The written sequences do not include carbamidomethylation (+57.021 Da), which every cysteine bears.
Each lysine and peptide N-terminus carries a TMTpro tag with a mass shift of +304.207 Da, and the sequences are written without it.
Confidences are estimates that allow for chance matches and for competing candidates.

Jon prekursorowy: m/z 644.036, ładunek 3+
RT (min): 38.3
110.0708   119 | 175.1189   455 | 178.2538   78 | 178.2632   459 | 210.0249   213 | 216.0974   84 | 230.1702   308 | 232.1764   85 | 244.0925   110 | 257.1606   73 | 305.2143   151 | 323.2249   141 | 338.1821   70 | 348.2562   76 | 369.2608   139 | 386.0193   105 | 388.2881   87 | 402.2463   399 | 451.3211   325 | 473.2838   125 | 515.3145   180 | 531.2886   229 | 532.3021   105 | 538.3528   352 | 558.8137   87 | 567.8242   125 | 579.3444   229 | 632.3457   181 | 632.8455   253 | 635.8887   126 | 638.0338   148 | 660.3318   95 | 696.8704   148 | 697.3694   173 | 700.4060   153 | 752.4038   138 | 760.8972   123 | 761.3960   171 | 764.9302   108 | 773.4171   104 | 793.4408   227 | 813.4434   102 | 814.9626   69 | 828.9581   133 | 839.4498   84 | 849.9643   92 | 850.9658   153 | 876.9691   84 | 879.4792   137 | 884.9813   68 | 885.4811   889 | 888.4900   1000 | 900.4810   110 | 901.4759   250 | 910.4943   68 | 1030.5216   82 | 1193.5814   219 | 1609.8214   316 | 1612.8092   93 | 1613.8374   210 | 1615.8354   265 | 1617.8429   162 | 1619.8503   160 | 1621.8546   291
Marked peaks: 175.1189 (y1), 257.1606 (y2-NH3), 305.2143 (intact tag), 369.2608 (b1^2), 402.2463 (y4), 515.3145 (b3^2), 531.2886 (y5), 579.3444 (b4^2), 635.8887 (b5^2), 638.0338 (precursor-H2O^3), 660.3318 (y6), 700.4060 (b6^2), 764.9302 (b7^2), 773.4171 (y7), 793.4408 (b8^2), 828.9581 (b9^2), 901.4759 (y8), 1030.5216 (y9), 1193.5814 (y10)
Proposed sequence: KYEQIEEGAVR (99%)
Modified residues: only the fixed ones
Intensity explained: 29%
Bond coverage: 10 of 10
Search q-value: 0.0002
Protein match: Obscurin-like protein 1 (Obsl1, D3YYU8)
Protein positions: 385-395
Species: Mus musculus
Order taken from the database: none

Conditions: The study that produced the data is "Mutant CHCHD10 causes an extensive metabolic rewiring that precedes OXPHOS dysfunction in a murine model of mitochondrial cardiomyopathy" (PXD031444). Sample from Mus musculus. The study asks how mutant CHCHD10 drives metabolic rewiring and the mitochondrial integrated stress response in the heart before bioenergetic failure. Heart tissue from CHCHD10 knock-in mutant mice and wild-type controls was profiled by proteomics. Sample conditions: material: heart. Protease used: trypsin. Instrument: Orbitrap Fusion Lumos; fragmentation: HCD.